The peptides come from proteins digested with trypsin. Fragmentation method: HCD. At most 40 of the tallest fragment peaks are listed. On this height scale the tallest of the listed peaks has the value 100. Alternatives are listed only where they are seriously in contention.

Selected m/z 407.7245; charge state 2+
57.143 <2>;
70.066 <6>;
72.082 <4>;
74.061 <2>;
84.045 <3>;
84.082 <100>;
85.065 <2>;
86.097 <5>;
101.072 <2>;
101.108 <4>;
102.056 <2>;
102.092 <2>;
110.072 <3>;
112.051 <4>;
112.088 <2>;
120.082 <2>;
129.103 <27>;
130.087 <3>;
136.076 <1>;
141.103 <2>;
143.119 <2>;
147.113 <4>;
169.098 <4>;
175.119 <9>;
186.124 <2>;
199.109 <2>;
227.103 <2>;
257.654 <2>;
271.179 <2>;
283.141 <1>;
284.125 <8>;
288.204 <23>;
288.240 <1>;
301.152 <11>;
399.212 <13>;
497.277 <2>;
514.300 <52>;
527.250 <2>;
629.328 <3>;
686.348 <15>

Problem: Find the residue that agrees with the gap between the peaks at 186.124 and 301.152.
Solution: The match is aspartate (D): gap 115.028, residue mass 115.027.

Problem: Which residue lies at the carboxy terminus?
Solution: The residue is arginine (R).

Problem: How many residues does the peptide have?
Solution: 7 residues in total.

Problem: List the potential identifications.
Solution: KGDPELR (99%)

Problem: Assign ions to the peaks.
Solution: Imm-K-NH3 at 84.082, y4 at 514.300, y2 at 288.204, y6 at 686.348, precursor-NH3²⁺ at 399.212, b3 at 301.152, y1 at 175.119, b3-NH3 at 284.125, Imm-P at 70.066, Imm-L/I at 86.097, a1 at 101.108, b2-NH3 at 169.098, y5 at 629.328, Imm-E-H2O at 84.045, b2 at 186.124, y4²⁺ at 257.654, Imm-E at 102.056, internal PE-CO at 199.109, internal PE at 227.103, Imm-R-NH3 at 112.088, y4-NH3 at 497.277, b5 at 527.250, y2-NH3 at 271.179, b3-H2O at 283.141